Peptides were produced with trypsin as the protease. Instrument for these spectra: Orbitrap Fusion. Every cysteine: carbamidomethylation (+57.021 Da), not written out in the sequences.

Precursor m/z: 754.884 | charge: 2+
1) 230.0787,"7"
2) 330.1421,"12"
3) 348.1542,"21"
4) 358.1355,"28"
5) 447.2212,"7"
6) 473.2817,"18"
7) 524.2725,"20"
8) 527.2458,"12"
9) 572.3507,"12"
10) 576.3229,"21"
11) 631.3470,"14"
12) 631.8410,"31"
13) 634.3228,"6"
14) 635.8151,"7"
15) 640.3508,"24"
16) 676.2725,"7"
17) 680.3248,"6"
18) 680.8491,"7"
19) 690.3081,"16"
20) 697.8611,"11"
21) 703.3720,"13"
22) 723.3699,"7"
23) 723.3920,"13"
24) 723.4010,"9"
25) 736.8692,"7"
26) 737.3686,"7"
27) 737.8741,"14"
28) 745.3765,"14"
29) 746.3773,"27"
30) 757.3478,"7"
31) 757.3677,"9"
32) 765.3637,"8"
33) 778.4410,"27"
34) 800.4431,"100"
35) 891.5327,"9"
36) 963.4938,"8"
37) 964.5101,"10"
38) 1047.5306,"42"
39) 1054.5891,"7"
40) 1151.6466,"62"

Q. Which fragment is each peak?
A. y(6) = 778.4410, y(7) +I = 891.5327, y(8) +Y = 1054.5891, y(9) +P = 1151.6466, y(9)^2 = 576.3229, y(10)^2 +Q = 640.3508, y(11)^2 +D = 697.8611, b(2) +ND = 230.0787, b(3) +Q = 358.1355, y(10)-H2O^2 = 631.3470, y(10)-NH3^2 = 631.8410, a(3) = 330.1421, precursor-NH3^2 = 746.3773

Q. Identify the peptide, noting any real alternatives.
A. NDQPYINEFLKK
Confidence in the match: probable, 90%